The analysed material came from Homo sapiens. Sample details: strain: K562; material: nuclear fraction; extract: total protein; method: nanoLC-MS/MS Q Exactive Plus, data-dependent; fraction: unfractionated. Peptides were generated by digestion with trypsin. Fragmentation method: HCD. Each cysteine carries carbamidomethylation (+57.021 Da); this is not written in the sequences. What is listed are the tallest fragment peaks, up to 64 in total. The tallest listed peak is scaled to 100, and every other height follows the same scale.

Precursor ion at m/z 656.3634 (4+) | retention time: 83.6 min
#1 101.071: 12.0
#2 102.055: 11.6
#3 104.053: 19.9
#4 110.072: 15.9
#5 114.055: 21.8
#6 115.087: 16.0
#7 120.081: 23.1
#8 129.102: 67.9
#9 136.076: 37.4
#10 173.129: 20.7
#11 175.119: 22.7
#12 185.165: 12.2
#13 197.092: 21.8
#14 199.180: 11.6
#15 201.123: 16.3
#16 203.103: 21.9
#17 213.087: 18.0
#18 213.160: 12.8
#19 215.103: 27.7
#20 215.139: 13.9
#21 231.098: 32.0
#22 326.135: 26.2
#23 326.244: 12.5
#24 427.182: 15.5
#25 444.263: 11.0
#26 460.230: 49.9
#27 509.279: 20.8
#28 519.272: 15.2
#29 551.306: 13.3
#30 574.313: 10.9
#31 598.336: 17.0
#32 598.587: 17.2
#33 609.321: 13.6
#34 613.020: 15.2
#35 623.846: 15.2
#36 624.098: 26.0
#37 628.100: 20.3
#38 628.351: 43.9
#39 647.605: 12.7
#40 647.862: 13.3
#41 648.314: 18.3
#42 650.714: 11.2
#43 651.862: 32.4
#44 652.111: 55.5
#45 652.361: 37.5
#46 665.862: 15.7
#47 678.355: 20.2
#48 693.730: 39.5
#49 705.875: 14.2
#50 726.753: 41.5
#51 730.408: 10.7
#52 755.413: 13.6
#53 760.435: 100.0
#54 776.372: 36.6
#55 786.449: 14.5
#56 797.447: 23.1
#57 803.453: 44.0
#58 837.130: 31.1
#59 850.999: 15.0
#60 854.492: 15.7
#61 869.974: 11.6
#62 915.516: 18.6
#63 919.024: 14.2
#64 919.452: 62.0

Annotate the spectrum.
101.071 -> Q immonium | 102.055 -> E immonium | 110.072 -> H immonium | 114.055 -> b1+ | 173.129 -> internal-TV-CO | 175.119 -> y1+ | 197.092 -> b2-H2O+ | 201.123 -> internal-TV | 203.103 -> internal-TE-CO | 213.087 -> internal-TE-H2O | 215.103 -> b2+ | 231.098 -> internal-TE | 326.135 -> b3-H2O+ | 427.182 -> b4-H2O+ | 509.279 -> y8++ | 519.272 -> y4+ | 609.321 -> y10++ | 613.020 -> y15+++ | 628.100 -> y21++++ | 628.351 -> y21++++ isotope | 648.314 -> y5+ | 650.714 -> y16+++ | 651.862 -> parent-H2O++++ | 652.111 -> parent-NH3++++ | 652.361 -> parent-NH3++++ isotope | 665.862 -> y11++ | 693.730 -> y17+++ | 726.753 -> y18+++ | 730.408 -> b13-NH3++ | 760.435 -> y19+++ | 776.372 -> y6+ | 786.449 -> y13++ | 803.453 -> b14++ | 837.130 -> y21+++ | 915.516 -> b16-NH3++ | 919.024 -> y15++

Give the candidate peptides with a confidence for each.
(+42.01)-ATETVELHKLKLAELKQECLAR (prob. 99%)